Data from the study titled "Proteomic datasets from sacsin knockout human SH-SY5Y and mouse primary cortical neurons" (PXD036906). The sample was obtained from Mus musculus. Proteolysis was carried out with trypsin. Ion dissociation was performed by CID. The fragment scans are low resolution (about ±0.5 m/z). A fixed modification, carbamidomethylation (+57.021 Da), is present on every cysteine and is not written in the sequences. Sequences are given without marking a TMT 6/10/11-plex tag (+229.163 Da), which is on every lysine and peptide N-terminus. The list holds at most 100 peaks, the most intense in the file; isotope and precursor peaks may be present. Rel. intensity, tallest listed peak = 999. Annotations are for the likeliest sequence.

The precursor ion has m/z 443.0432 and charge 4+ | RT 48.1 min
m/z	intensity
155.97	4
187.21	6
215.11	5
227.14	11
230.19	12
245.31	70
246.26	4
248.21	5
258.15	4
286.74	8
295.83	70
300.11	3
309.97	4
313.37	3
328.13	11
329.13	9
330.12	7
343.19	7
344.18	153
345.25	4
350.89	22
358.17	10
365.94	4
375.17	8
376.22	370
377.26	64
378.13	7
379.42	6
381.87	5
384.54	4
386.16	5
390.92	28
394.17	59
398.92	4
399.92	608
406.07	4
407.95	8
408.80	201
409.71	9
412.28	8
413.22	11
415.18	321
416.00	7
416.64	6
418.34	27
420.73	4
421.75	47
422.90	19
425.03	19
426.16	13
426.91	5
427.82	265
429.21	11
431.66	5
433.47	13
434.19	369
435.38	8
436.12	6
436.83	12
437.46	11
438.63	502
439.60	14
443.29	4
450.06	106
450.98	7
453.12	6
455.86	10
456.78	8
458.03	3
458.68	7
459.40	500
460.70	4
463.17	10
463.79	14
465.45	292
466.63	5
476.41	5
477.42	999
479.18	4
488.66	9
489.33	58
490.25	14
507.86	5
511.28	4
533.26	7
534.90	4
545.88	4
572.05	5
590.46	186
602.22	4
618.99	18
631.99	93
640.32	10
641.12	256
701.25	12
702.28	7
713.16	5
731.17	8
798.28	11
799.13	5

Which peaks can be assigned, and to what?
| m/z | ion |
|---|---|
| 376.22 | y1 +K |
| 489.33 | y2 +L |
| 245.31 | y2^2 |
| 295.83 | y3^2 +T |
| 408.80 | y5^2 +PE |
| 344.18 | b2^2 +KV |
| 427.82 | b4^2 +PA |
| 477.42 | b5^2 +V |
| 641.12 | b8^2 +PET |
| 399.92 | y5-H2O^2 |
| 450.06 | y6-NH3^2 |
| 631.99 | b8-H2O^2 |
| 590.46 | y3 or b7^2 |
| 438.63 | prec-H2O^4 |
| 377.26 | y1+i |
| 490.25 | y2+i |

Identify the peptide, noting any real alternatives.
KVPAVPETLK
Match confidence: 0.99
Runners-up: nothing close

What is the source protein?
Large ribosomal subunit protein uL30 (Rpl7, P14148), residues 32 to 41.